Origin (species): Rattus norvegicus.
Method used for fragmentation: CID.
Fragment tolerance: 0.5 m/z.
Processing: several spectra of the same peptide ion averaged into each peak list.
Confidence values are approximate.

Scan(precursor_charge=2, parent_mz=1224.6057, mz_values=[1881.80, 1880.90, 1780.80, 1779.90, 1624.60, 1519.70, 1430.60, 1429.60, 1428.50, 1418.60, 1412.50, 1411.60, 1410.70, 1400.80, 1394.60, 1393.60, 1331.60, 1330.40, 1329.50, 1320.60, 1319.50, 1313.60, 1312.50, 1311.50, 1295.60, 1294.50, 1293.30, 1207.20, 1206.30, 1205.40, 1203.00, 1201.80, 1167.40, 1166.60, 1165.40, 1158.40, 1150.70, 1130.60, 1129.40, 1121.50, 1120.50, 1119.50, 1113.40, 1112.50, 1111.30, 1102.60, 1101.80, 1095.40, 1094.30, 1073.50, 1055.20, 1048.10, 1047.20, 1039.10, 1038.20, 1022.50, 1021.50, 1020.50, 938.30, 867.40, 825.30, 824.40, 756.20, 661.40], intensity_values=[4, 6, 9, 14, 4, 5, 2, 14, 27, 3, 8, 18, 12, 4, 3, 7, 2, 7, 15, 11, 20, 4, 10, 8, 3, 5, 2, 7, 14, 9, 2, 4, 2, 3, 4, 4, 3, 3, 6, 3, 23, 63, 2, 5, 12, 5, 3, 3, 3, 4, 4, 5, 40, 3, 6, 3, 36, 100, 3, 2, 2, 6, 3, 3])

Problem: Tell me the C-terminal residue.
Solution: R, arginine.

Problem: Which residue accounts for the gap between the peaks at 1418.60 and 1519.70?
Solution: Observed 101.10, residue mass 101.05, matched to threonine (T).

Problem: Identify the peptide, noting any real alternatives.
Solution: NLQPDTPYTVTVVPVYAEGDGGR
Confidence: 99%
Other candidates: none found

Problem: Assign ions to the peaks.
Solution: {"y8": 824.40, "y10 +PV": 1020.50, "y11 +V": 1119.50, "y13 +TV": 1319.50, "y14 +V": 1418.60, "y15 +T": 1519.70, "y17 +PY": 1779.90, "y18 +T": 1880.90, "y20(2+) +PD": 1047.20, "b10": 1129.40, "b12 +TV": 1329.50, "b13 +V": 1428.50, "b15 +PV": 1624.60, "b12-H2O": 1311.50, "b12-NH3": 1312.50, "b13-H2O": 1410.70, "b13-NH3": 1411.60, "b10-H2O or y21(2+)": 1111.30, "y8 isotope": 825.30, "y10 isotope": 1021.50, "y11 isotope": 1120.50, "b10 isotope": 1130.60, "b12-NH3 isotope": 1313.60, "y13 isotope": 1320.60, "b12 isotope": 1330.40, "b13-NH3 isotope": 1412.50, "b13 isotope": 1429.60, "y17 isotope": 1780.80, "y18 isotope": 1881.80}